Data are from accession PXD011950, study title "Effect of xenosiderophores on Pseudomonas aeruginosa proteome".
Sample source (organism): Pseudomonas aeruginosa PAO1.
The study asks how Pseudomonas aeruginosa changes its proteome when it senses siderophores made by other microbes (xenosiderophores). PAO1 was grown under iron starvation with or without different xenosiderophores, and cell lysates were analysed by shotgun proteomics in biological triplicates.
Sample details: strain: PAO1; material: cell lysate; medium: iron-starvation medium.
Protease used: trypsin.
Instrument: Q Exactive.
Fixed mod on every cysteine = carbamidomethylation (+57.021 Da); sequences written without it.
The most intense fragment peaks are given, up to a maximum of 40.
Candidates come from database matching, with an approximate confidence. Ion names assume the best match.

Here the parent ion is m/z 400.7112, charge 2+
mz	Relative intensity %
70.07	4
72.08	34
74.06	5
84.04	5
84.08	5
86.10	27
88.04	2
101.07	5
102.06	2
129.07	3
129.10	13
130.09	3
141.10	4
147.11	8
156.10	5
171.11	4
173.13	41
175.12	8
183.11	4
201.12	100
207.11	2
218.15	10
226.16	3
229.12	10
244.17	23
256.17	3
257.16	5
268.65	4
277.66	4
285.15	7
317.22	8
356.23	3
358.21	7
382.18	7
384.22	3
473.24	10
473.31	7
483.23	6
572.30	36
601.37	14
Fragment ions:
m/z 201.12: a2
m/z 572.30: y5
m/z 72.08: imm(V)
m/z 86.10: imm(L/I)
m/z 244.17: y2
m/z 129.10: y1-H2O
m/z 229.12: b2
m/z 473.24: y4
m/z 147.11: y1
m/z 358.21: y3
m/z 84.08: imm(K-NH3)
m/z 70.07: imm(P)
m/z 226.16: y2-H2O
m/z 130.09: y1-NH3
m/z 88.04: a1
Peptide candidates:
  DIVDNPK, 99%
PTMs: none
Molecular formula: C34H57N9O13
Theoretical neutral mass: 799.4076 Da
Precursor error: +0.3 ppm
Bond coverage: 5 of 6